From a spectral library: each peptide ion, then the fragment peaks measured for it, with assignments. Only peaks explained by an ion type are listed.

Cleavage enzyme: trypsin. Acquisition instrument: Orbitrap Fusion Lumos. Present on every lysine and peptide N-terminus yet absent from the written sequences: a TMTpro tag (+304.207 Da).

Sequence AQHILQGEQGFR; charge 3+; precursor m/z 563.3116
{110.07, 54}[H immonium] {305.21, 18}[whole tag] {321.19, 54}[b3++] {376.25, 41}[b1]
{476.31, 12}[a2] {504.31, 100}[b2] {507.27, 14}[y4] {641.37, 33}[b3]
{693.33, 21}[y6] {803.38, 16}[y7-H2O] {821.39, 36}[y7] {934.47, 72}[y8]
{1047.56, 21}[y9]
Confidence: near certain

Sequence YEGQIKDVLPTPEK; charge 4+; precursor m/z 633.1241
{171.11, 8}[PT-CO internal] {199.11, 10}[PT internal] {209.09, 4}[PE-H2O internal] {227.10, 4}[PE internal]
{305.21, 13}[whole tag] {339.21, 45}[y3++] {389.73, 4}[y4++] {429.26, 3}[y5-H2O++]
{451.32, 47}[y1] {468.28, 17}[b1] {548.34, 24}[KD internal] {562.35, 6}[y2-H2O]
{580.36, 21}[y2] {597.32, 24}[b2] {654.34, 11}[b3] {661.42, 16}[IKD internal]
{664.40, 14}[b6++] {677.41, 63}[y3] {721.91, 100}[b7++] {771.44, 44}[b8++]
{782.40, 38}[b4] {827.99, 30}[b9++] {857.50, 4}[y5-H2O] {875.51, 21}[y5]
{895.48, 5}[b5] {988.60, 2}[y6]
Confidence: near certain

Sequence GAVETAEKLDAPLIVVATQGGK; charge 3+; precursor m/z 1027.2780
{305.21, 7}[whole tag] {324.23, 4}[PLI internal] {362.24, 4}[b1] {423.30, 3}[PLIV internal]
{433.27, 8}[b2] {451.32, 10}[y1] {508.34, 15}[y2] {532.34, 10}[b3]
{565.36, 48}[y3] {661.38, 11}[b4] {676.39, 7}[y4-NH3] {693.42, 22}[y4]
{697.91, 19}[b8++] {754.45, 18}[b9++] {762.43, 6}[b5] {794.47, 41}[y5]
{811.96, 100}[b10++] {833.48, 10}[b6] {847.48, 79}[b11++] {865.51, 52}[y6]
{896.01, 12}[b12++] {952.55, 58}[b13++] {962.51, 11}[b7] {964.57, 38}[y7]
{1009.09, 61}[b14++] {1021.27, 10}[precursor-H2O+++] {1058.63, 51}[b15++] {1063.64, 29}[y8]
{1108.16, 22}[b16++] {1143.68, 12}[b17++] {1176.73, 11}[y9] {1185.20, 4}[b18-H2O++]
{1194.21, 4}[b18++] {1258.24, 3}[b19++] {1289.81, 3}[y10] {1386.86, 23}[y11]
{1394.81, 4}[b8] {1457.90, 19}[y12] {1507.90, 3}[b9] {1572.92, 6}[y13]
{1622.92, 12}[b10] {1686.01, 3}[y14] {1693.96, 10}[b11]
Confidence: near certain

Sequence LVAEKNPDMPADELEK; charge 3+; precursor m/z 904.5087
{305.21, 28}[whole tag] {390.30, 10}[a1] {413.17, 9}[PADE internal] {418.30, 46}[b1]
{451.32, 51}[y1] {489.37, 5}[a2] {517.37, 34}[b2] {526.25, 7}[PADEL internal]
{562.35, 6}[y2-H2O] {575.38, 15}[b5++] {580.36, 33}[y2] {588.41, 20}[b3]
{632.40, 52}[b6++] {680.93, 5}[b7++] {693.45, 19}[y3] {717.44, 17}[b4]
{738.44, 100}[b8++] {747.43, 9}[AEKN internal] {803.96, 26}[b9++] {804.46, 35}[b9++ iso1]
{822.49, 26}[y4] {888.00, 8}[b11++] {898.50, 9}[precursor-H2O+++] {898.84, 19}[precursor-NH3+++]
{937.51, 14}[y5] {945.52, 11}[b12++] {946.02, 16}[b12++ iso1] {1008.55, 9}[y6]
{1010.04, 11}[b13++] {1062.56, 7}[y13++] {1098.08, 8}[y14++] {1105.60, 67}[y7]
{1149.75, 5}[b5] {1150.75, 5}[b5 iso1] {1236.65, 39}[y8] {1263.79, 18}[b6]
{1448.72, 30}[y10] {1475.87, 9}[b8]
Confidence: near certain

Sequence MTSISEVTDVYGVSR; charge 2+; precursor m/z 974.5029
{305.21, 17}[whole tag] {408.26, 12}[a1] {418.24, 10}[y4] {436.25, 51}[b1]
{537.30, 23}[b2] {564.28, 9}[y5-NH3] {624.33, 21}[b3] {680.37, 100}[y6]
{737.42, 23}[b4] {953.49, 16}[b6] {995.51, 12}[y9] {996.52, 12}[y9 iso1]
{1052.56, 13}[b7] {1211.59, 25}[y11] {1268.64, 25}[b9] {1411.70, 11}[y13]
{1412.70, 17}[y13 iso1] {1512.74, 15}[y14]
Confidence: near certain

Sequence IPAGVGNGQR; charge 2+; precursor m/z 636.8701
{175.12, 6}[y1] {229.09, 1}[GNG internal] {305.21, 18}[whole tag] {325.19, 2}[PAGV internal]
{343.17, 1}[y3-NH3] {360.20, 2}[y3] {390.30, 30}[a1] {418.30, 55}[b1]
{428.23, 1}[y9++] {457.21, 3}[y4-NH3] {496.25, 1}[PAGVGN internal] {514.24, 2}[y5-NH3]
{531.26, 3}[y5] {586.39, 2}[b3] {627.87, 3}[precursor-H2O++] {628.36, 2}[precursor-NH3++]
{643.41, 5}[b4] {670.33, 2}[y7-NH3] {687.35, 5}[y7] {714.48, 1}[a5]
{742.48, 4}[b5] {758.39, 3}[y8] {799.50, 2}[b6] {838.41, 14}[y9-NH3]
{855.44, 100}[y9] {913.54, 1}[b7] {970.57, 1}[b8]
Confidence: near certain